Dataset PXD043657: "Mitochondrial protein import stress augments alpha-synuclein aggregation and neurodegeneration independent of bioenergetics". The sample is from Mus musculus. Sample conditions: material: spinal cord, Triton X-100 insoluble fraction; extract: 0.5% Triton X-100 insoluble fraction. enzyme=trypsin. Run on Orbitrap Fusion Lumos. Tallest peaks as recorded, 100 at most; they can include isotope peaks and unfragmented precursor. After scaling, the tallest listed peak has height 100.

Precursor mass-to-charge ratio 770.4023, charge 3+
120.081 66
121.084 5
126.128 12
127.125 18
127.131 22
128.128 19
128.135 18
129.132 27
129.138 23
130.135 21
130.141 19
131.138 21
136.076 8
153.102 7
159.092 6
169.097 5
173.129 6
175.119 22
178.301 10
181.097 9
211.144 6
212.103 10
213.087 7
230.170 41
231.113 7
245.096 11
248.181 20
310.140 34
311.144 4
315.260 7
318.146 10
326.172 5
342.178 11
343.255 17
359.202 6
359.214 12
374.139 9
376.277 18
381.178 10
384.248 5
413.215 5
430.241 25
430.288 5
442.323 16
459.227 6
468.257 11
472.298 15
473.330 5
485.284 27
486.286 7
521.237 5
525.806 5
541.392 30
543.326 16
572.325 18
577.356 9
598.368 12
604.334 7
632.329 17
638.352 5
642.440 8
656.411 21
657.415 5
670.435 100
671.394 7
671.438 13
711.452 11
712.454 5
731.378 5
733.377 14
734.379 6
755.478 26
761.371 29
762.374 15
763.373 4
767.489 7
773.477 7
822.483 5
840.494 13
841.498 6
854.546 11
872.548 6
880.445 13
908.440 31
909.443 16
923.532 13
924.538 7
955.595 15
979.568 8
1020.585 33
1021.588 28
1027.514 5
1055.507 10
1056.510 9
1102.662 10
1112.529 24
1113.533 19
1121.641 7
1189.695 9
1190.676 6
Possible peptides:
1. (+229.16)-ELC(+57.02)EFFGIPM(+15.99)EILPNVR (prob. 99%)
Precursor mass error: +2.3 ppm
Matched intensity: 54%
Bond coverage: 12 of 16
Neutral mass: 2308.185 Da
Order not shown by the fragments: I8-M10, P14-V16
Peak assignments: 175.119 -> y_1 | 485.284 -> y_4 | 598.368 -> y_5 | 711.452 -> y_6 | 840.494 -> y_7 | 359.214 -> b_1 | 472.298 -> b_2 | 632.329 -> b_3 | 761.371 -> b_4 | 908.440 -> b_5 | 1055.507 -> b_6 | 1112.529 -> b_7 | 468.257 -> y_4-17 | 822.483 -> y_7-18 | 923.532 -> y_8-64 | 1020.585 -> y_9-64 | 604.334 -> a_3 | 733.377 -> a_4 | 880.445 -> a_5 | 1027.514 -> a_6 | 374.139 -> internal PM(+15.99)E | 120.081 -> immonium F | 230.170 -> intact tag | 126.128 -> reporter | 127.125 -> reporter | 127.131 -> reporter | 128.128 -> reporter | 128.135 -> reporter | 129.132 -> reporter | 129.138 -> reporter | 130.135 -> reporter | 130.141 -> reporter | 131.138 -> reporter | 121.084 -> immonium F 13C | 486.286 -> y_4 13C | 712.454 -> y_6 13C | 734.379 -> a_4 13C | 762.374 -> b_4 13C | 763.373 -> b_4 13C2 | 841.498 -> y_7 13C | 909.443 -> b_5 13C | 924.538 -> y_8-64 13C | 1021.588 -> y_9-64 13C | 1056.510 -> b_6 13C | 1113.533 -> b_7 13C